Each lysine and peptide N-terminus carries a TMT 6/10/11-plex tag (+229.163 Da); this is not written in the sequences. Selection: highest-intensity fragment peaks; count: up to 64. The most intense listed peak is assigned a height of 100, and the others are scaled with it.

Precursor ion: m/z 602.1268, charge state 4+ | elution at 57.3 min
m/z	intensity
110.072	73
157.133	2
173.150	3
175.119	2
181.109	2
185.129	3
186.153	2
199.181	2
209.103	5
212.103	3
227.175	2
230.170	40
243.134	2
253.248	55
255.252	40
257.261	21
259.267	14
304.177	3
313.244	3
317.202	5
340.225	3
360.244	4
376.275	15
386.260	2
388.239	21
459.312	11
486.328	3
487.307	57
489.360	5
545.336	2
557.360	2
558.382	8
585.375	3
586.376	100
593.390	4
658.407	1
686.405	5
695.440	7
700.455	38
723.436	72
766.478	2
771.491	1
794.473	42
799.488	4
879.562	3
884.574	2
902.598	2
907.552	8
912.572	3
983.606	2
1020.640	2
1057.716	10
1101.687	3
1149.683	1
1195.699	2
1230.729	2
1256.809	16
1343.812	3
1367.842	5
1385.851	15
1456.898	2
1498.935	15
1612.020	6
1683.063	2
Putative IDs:
- SAVVHALLEAQKPNIK	high
Mods: only the fixed ones; Elemental formula: C101[13C]12H192N25[15N]3O28; Precursor error: +0.3 ppm; Share of listed intensity explained: 77%; Bond coverage: 14 of 15; From protein: Glycosyltransferase (KIW84_020490, A0A9D4Y6H8); Observed mass: 2404.478 Da; Stretches of unproven order: P13-N14
Peak labels:
m/z 110.072: immonium H
m/z 157.133: internal AL-CO
m/z 181.109: internal HA-CO
m/z 185.129: internal AL
m/z 199.181: internal LL-CO
m/z 209.103: internal HA
m/z 212.103: internal PN
m/z 227.175: internal LL
m/z 230.170: intact tag
m/z 243.134: internal LE
m/z 317.202: b1
m/z 360.244: a2
m/z 376.275: y1
m/z 388.239: b2
m/z 459.312: a3
m/z 487.307: b3
m/z 489.360: y2
m/z 557.360: internal AQK
m/z 558.382: a4
m/z 586.376: b4
m/z 593.390: y6 2+
m/z 686.405: internal EAQK
m/z 695.440: a5
m/z 700.455: y4
m/z 723.436: b5
m/z 766.478: a6
m/z 794.473: b6
m/z 879.562: a7
m/z 907.552: b7
m/z 1020.640: b8
m/z 1057.716: y5
m/z 1149.683: b9
m/z 1256.809: y7
m/z 1367.842: y8-H2O
m/z 1385.851: y8
m/z 1498.935: y9
m/z 1612.020: y10
m/z 1683.063: y11

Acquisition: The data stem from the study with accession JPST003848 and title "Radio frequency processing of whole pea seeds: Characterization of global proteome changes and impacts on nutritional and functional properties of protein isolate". Sample origin: Lathyrus oleraceus subsp. oleraceus. Experimental condition: material: seed protein isolate. Proteins were proteolysed with trypsin. Which instrument? Q Exactive.